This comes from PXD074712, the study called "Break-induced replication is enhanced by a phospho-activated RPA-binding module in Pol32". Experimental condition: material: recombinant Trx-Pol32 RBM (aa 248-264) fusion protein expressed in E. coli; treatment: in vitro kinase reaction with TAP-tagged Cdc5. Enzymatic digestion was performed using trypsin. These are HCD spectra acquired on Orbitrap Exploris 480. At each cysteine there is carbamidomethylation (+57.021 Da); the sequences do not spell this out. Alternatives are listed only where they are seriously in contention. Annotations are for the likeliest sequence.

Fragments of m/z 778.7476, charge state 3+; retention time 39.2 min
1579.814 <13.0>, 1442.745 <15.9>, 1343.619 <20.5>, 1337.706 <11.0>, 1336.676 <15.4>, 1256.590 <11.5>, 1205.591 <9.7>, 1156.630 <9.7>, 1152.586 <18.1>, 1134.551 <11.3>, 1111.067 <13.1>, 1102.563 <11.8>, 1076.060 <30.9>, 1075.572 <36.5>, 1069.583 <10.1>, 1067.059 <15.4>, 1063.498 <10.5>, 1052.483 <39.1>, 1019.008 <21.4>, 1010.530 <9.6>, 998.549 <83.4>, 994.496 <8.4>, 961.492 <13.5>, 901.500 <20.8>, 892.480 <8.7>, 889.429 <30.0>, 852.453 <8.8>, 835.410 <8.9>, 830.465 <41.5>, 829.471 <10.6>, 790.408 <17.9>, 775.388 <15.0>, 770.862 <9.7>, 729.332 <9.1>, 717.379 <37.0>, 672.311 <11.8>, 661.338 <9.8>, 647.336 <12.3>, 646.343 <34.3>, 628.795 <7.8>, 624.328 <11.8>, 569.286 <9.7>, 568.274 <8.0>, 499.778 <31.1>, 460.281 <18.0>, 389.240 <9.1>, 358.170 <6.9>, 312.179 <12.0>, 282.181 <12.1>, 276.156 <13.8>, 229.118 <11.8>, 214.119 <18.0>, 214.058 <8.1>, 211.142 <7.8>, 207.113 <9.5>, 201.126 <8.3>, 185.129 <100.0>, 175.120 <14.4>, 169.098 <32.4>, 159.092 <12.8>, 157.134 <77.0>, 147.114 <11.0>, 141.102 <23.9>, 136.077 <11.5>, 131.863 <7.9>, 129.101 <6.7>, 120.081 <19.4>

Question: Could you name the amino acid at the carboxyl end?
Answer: The residue is lysine (K).

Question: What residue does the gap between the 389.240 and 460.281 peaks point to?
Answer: Observed difference: 71.041. Matching residue: alanine (A). Residue mass: 71.037.

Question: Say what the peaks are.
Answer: y1 +K 147.114, y2 +E 276.156, y3 +L 389.240, y4 +A 460.281, y6 +GE 646.343, y7 +A 717.379, y8 +L 830.465, y9 +A 901.500, y10 +P 998.549, y10(2+) 499.778, y11 +A 1069.583, y12 +S 1156.630, y15 +TNA 1442.745, y16 +H 1579.814, y16(2+) 790.408, y20(2+) 961.492, y21(2+) +D 1019.008, y22(2+) +L 1075.572, y23(2+) +A 1111.067, b2 +IA 185.129, b9 892.480, b14 1336.676, y1-18 129.101, y22-17(2+) 1067.059, y23-17(2+) 1102.563, b7-18 624.328, a2 157.134, int. AP-28 141.102, int. AP 169.098, int. LD-28 201.126, int. LD 229.118, int. PAL 282.181

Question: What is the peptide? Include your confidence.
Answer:
* IALDGATLHTNASAPALAGEALEK: 99%